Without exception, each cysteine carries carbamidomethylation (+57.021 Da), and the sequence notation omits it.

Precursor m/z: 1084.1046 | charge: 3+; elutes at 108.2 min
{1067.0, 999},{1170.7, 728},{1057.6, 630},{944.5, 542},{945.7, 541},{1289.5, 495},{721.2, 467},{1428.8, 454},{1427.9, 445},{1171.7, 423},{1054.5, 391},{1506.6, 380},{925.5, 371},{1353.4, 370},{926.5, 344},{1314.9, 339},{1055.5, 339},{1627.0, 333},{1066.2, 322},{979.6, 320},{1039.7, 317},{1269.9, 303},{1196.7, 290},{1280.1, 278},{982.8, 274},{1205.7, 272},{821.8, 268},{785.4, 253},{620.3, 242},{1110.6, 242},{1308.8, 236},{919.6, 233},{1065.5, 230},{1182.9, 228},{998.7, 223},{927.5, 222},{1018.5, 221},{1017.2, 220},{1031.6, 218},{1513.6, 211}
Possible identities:
  GEVCVQGQCQECATDANCQEGFTCQANK with an M+1 precursor [40%]
  GEVCVQGQCQECATDAN[Deamidated]CQEGFTCQANK [25%]
  GEVCVQGQCQ[Deamidated]ECATDANCQEGFTCQANK [10%]
  GEVCVQGQCQECATDANCQ[Deamidated]EGFTCQANK [5%]
Precursor neutral mass: 3249.292 Da (M+1 peak)
Identified fragments under the best match: 721.2 = y6, 1054.5 = y9, 1506.6 = b13, 925.5 = y8, 1353.4 = y23^2, 1196.7 = y20^2, 1280.1 = y22-H2O^2, 821.8 = y14^2, 620.3 = y5, 1018.5 = b9

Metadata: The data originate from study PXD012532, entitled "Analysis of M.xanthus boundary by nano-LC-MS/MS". Biological source: Myxococcus xanthus DK 1622. Proteomics of Myxococcus xanthus colony boundaries formed between wild-type DK1622 and the incompatible immunity mutant ΔMXAN_0049 on agar plates. Cells from the boundary zone are compared with cells from non-boundary interaction zones (DK1622 against DK1622 and ΔMXAN_0049 against ΔMXAN_0049), with three biological replicates each. Sample conditions: strain: DK1622; material: colony cells from interaction zone; medium: CTT agar (1.5%); pairing: wild type with wild type (non-boundary); genotype: wild type. Protease for the digest: trypsin. Fragmentation was carried out by CID, with LTQ Orbitrap Velos as the instrument. Expect fragment mass errors of up to 0.5 m/z.